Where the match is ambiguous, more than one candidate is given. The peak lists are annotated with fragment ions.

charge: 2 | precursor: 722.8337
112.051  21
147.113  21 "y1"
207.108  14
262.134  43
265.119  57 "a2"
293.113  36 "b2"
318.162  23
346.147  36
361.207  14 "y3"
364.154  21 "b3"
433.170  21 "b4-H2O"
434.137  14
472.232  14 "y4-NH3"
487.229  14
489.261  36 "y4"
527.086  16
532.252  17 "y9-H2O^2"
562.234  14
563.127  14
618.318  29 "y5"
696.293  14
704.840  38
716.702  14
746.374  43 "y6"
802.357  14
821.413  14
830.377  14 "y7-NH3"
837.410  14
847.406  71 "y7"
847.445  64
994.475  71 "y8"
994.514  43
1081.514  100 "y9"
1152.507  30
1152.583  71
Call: EYASFTQEQVDK, high
Modifications: none
Formula: C63H93N15O24
Monoisotopic mass: 1443.6518 Da
Explained intensity: 52%
Bond coverage: 9 of 11
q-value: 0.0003
Species: Escherichia coli
Measured neutral mass: 1443.653 Da
Residues the ladder does not order: E1-Y2, V10-D11

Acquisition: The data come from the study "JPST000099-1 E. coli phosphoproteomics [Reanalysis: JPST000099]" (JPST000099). Sample from Escherichia coli. Conditions of this sample: extract: phosphopeptide enrichment. enzyme=trypsin. Instrument of acquisition: TripleTOF 5600.